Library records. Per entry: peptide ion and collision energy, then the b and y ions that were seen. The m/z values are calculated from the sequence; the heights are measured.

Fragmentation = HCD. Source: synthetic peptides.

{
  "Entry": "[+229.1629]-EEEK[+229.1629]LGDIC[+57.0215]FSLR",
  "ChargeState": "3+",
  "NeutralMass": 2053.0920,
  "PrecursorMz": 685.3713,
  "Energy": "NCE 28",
  "peakList": {"175.119": [38, "y1+"], "288.203": [3, "y2+"], "359.213": [13, "b1+"], "375.235": [3, "y3+"], "487.782": [16, "b4++"], "488.255": [11, "b2+"], "522.303": [6, "y4+"], "544.324": [10, "b5++"], "572.834": [6, "b6++"], "617.298": [9, "b3+"], "630.348": [100, "b7++"], "682.334": [6, "y5+"], "686.890": [25, "b8++"], "719.408": [7, "y10++"], "766.905": [25, "b9++"], "783.929": [9, "y11++"], "795.418": [49, "y6+"], "840.439": [9, "b10++"], "848.451": [10, "y12++"], "883.955": [15, "b11++"], "910.445": [4, "y7+"], "940.497": [20, "b12++"], "967.467": [15, "y8+"], "974.556": [2, "b4+"], "1080.551": [7, "y9+"]}
}

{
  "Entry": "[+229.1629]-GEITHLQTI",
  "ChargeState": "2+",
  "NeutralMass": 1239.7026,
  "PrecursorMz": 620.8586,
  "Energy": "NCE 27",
  "peakList": {"132.102": [2, "y1+"], "233.150": [3, "y2+"], "361.208": [11, "y3+"], "384.216": [26, "b5++"], "416.234": [2, "b2+"], "440.758": [25, "b6++"], "474.292": [3, "y4+"], "504.787": [100, "b7++"], "529.318": [3, "b3+"], "555.311": [45, "b8++"], "611.351": [4, "y5+"], "630.366": [8, "b4+"], "767.425": [18, "b5+"], "880.509": [20, "b6+"]}
}

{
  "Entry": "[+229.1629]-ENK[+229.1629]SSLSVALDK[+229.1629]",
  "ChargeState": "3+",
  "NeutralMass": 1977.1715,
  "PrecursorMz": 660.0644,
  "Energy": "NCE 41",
  "peakList": {"359.213": [16, "b1+"], "376.276": [100, "y1+"], "415.760": [8, "b3++"], "459.276": [14, "b4++"], "473.256": [12, "b2+"], "491.303": [35, "y2+"], "502.792": [38, "b5++"], "559.335": [31, "b6++"], "602.851": [70, "b7++"], "604.387": [29, "y3+"], "652.385": [20, "b8++"], "675.424": [40, "y4+"], "687.903": [19, "b9++"], "744.445": [2, "b10++"], "753.469": [2, "y10++"], "774.492": [11, "y5+"], "801.959": [10, "b11++"], "810.490": [4, "y11++"], "861.524": [20, "y6+"], "917.546": [3, "b4+"], "974.608": [4, "y7+"], "1004.578": [6, "b5+"], "1061.640": [4, "y8+"], "1117.662": [5, "b6+"], "1148.672": [9, "y9+"], "1204.694": [6, "b7+"], "1303.762": [4, "b8+"], "1374.799": [3, "b9+"]}
}

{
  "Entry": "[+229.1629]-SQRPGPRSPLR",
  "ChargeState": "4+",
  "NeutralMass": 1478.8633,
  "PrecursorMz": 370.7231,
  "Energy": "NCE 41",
  "peakList": {"175.119": [100, "y1+"], "193.132": [9, "y3++"], "288.203": [23, "y2+"], "301.185": [19, "b3++"], "317.202": [27, "b1+"], "336.868": [17, "b7+++"], "363.224": [6, "y6++"], "378.222": [39, "b5++"], "385.256": [24, "y3+"], "388.563": [4, "y10+++"], "391.735": [13, "y7++"], "426.748": [5, "b6++"], "440.262": [26, "y8++"], "445.261": [18, "b2+"], "472.288": [21, "y4+"]}
}

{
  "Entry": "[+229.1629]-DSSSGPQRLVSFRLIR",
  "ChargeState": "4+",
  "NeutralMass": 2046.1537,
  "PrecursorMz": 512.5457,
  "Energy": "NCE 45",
  "peakList": {"175.119": [100, "y1+"], "279.198": [3, "y4++"], "288.203": [19, "y2+"], "345.197": [63, "b1+"], "352.732": [6, "y5++"], "387.252": [3, "y9+++"], "396.248": [8, "y6++"], "401.287": [34, "y3+"], "432.229": [50, "b2+"], "445.782": [12, "y7++"], "481.297": [6, "y12+++"], "502.324": [24, "y8++"], "519.261": [53, "b3+"], "522.767": [36, "b8++"], "539.318": [4, "y14+++"], "549.632": [11, "b13+++"], "568.329": [26, "y15+++"], "579.309": [13, "b9++"], "587.327": [6, "b14+++"], "606.293": [30, "b4+"], "625.021": [3, "b15+++"], "628.843": [9, "b10++"], "663.315": [48, "b5+"], "672.359": [11, "b11++"], "745.894": [4, "b12++"], "764.957": [3, "y13++"], "808.473": [5, "y14++"], "851.989": [4, "y15++"]}
}

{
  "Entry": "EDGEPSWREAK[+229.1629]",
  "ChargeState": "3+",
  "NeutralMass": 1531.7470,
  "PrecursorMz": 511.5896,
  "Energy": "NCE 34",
  "peakList": {"245.077": [2, "b2+"], "302.098": [2, "b3+"], "366.732": [2, "y4++"], "376.276": [3, "y1+"], "447.313": [2, "y2+"], "459.772": [6, "y5++"], "503.288": [13, "y6++"], "551.814": [100, "y7++"], "576.355": [2, "y3+"], "616.335": [2, "y8++"], "644.846": [15, "y9++"], "702.359": [5, "y10++"]}
}

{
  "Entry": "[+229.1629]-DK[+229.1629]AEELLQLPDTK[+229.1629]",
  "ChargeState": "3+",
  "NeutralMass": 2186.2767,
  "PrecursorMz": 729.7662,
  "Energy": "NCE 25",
  "peakList": {"345.205": [21, "y4++"], "376.276": [3, "y1+"], "401.747": [7, "y5++"], "451.771": [3, "b4++"], "465.777": [1, "y6++"], "477.323": [14, "y2+"], "516.292": [7, "b5++"], "572.834": [17, "b6++"], "592.350": [4, "y3+"], "629.376": [35, "b7++"], "689.403": [90, "y4+"], "693.406": [100, "b8++"], "749.948": [97, "b9++"], "802.487": [12, "y5+"], "855.988": [5, "b11++"], "922.051": [1, "y12++"], "930.546": [5, "y6+"], "1043.630": [2, "y7+"], "1144.661": [1, "b6+"], "1257.745": [3, "b7+"], "1385.804": [2, "b8+"], "1498.888": [2, "b9+"]}
}

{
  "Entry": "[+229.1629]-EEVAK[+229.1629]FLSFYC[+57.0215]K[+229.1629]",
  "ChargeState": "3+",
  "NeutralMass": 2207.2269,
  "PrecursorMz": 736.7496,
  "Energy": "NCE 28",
  "peakList": {"350.189": [2, "y3++"], "359.213": [20, "b1+"], "376.276": [20, "y1+"], "488.255": [19, "b2+"], "508.313": [31, "b5++"], "536.306": [21, "y2+"], "581.847": [42, "b6++"], "587.324": [7, "b3+"], "638.389": [100, "b7++"], "681.905": [51, "b8++"], "699.370": [20, "y3+"], "755.440": [27, "b9++"], "775.944": [5, "y8++"], "836.971": [19, "b10++"], "846.438": [13, "y4+"], "860.997": [12, "y10++"], "916.987": [7, "b11++"], "925.518": [7, "y11++"], "933.470": [20, "y5+"], "1046.554": [5, "y6+"]}
}

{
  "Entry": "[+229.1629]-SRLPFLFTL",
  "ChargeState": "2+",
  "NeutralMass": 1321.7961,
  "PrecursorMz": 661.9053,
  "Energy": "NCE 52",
  "peakList": {"132.102": [58, "y1+"], "233.150": [46, "y2+"], "317.202": [58, "b1+"], "342.224": [71, "b4++"], "415.758": [58, "b5++"], "472.300": [17, "b6++"], "473.303": [100, "b2+"], "586.387": [12, "b3+"], "683.440": [12, "b4+"], "830.509": [29, "b5+"]}
}